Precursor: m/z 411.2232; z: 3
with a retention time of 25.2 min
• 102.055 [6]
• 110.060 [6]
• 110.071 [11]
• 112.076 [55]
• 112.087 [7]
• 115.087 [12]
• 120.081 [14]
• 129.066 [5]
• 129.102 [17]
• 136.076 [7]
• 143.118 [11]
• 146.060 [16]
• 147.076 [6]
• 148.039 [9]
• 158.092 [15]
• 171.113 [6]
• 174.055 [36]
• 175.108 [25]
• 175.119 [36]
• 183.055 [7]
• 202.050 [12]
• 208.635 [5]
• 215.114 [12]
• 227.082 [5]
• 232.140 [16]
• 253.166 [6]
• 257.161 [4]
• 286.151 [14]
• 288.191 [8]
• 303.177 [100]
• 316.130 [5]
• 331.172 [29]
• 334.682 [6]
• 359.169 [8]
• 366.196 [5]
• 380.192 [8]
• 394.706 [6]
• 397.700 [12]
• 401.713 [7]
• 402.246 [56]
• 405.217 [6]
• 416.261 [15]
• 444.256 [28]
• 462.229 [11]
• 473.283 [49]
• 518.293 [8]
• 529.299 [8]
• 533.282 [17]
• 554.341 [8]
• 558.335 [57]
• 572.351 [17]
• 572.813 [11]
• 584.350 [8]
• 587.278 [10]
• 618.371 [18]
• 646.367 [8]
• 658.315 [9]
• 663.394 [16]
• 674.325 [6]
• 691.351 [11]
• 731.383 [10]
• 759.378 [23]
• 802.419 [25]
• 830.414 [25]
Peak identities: 112.087 -> immonium R-NH3, 129.066 -> int. AG, 143.118 -> int. AV-CO, 147.076 -> a2, 158.092 -> y1-NH3, 171.113 -> int. AV, 175.119 -> y1, 215.114 -> y2-NH3, 232.140 -> y2, 286.151 -> y3-NH3, 303.177 -> y3, 316.130 -> int. PW(diox), 331.172 -> b3, 380.192 -> b6(2+), 394.706 -> y7(2+), 402.246 -> y4, 405.217 -> parent-H2O(3+), 416.261 -> a4, 444.256 -> b4, 473.283 -> y5, 529.299 -> y9(2+), 572.813 -> y10(2+), 674.325 -> y6-NH3, 691.351 -> y6, 731.383 -> a6, 759.378 -> b6, 802.419 -> a7, 830.414 -> b7
Best candidate: SSRLPW(diox)AVAGR (90%)
Mods: dioxidation on W6
Chemical formula: C53H86N18O16
From protein: Saccharopine dehydrogenase-like oxidoreductase (SCCPDH, Q8NBX0)
Residues: 37-47
Protein's organism: Homo sapiens
Measured neutral mass: 1230.648 Da

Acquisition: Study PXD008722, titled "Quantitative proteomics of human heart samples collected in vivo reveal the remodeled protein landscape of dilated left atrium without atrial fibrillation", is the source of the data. The analysed material came from Homo sapiens. Enzyme used for proteolysis: trypsin. Tandem mass spectra were obtained on Q Exactive by means of HCD fragmentation.